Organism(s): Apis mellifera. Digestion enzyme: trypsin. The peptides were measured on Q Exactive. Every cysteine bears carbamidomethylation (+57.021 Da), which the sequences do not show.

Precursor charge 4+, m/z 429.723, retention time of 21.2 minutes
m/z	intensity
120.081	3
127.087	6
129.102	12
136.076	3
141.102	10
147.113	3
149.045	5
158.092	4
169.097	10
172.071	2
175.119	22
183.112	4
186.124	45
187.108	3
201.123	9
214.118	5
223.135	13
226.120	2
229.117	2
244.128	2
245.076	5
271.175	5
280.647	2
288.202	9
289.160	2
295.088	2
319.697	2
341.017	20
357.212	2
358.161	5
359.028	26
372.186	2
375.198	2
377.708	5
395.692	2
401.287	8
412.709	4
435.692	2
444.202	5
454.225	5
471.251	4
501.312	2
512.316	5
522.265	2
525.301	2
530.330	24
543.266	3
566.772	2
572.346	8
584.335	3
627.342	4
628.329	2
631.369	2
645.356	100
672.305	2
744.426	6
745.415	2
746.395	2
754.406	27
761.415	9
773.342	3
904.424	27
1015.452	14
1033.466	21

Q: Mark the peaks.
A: 175.12 = y1 +R; 223.14 = y3^2 +NR; 280.65 = y4^2 +D; 395.69 = y6^2 +TE; 904.42 = y7 +N; 1033.47 = y8 +E; 566.77 = y9^2 +V; 357.21 = b3 +LKD; 584.34 = b5 +IN; 158.09 = y1-NH3; 543.27 = y4-NH3; 672.31 = y5-NH3; 773.34 = y6-NH3; 444.20 = y7-NH3^2; 1015.45 = y8-H2O

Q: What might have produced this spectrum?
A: LKDINVENTEDNRR
P(correct): 98%
Probable co-eluting peptide: NVDEILR, 2+, precursor 429.74. Ions: 214.12 = b2; 288.20 = y2; 401.29 = y3; 530.33 = y4; 645.36 = y5; 744.43 = y6